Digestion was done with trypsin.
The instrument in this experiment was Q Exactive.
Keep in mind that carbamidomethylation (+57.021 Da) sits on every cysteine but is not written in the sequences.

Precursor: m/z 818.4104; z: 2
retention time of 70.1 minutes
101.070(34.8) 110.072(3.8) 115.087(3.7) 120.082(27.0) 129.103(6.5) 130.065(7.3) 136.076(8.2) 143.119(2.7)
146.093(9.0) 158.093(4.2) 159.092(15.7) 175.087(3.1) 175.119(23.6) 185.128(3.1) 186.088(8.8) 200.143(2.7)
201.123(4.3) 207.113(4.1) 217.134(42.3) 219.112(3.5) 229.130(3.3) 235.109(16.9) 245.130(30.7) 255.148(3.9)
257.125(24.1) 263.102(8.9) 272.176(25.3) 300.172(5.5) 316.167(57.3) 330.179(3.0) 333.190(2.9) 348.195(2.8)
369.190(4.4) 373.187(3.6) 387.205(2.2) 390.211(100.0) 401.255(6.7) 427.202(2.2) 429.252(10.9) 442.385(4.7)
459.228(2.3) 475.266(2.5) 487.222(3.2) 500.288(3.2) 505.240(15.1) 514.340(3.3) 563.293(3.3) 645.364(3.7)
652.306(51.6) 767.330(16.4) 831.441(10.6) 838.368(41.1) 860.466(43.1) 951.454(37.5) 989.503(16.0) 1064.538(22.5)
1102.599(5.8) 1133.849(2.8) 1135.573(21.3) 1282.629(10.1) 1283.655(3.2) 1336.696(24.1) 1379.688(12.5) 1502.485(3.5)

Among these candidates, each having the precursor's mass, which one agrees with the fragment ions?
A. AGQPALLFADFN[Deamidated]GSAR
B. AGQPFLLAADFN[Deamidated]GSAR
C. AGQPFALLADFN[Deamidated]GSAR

Choice C, AGQPFALLADFN[Deamidated]GSAR. Matches among the b and y ions: 10 for A, 11 for B and 13 for C.

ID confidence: very strong, 99%
Assignments:
mz,ion
101.070,a2
120.082,imm. F
158.093,y1-NH3
175.119,y1
185.128,int(AL)
186.088,int(GQ)
217.134,int(PF-CO)
219.112,int(FA)
229.130,a3
235.109,int(DF-CO)
245.130,int(PF)
257.125,b3
263.102,int(DF)
316.167,int(PFA)
333.190,y3
373.187,y4-NH3
390.211,y4
429.252,int(PFAL)
487.222,y5-H2O
505.240,y5
652.306,y6
767.330,y7
838.368,y8
951.454,y9
1064.538,y10
1135.573,y11
1282.629,y12
1379.688,y13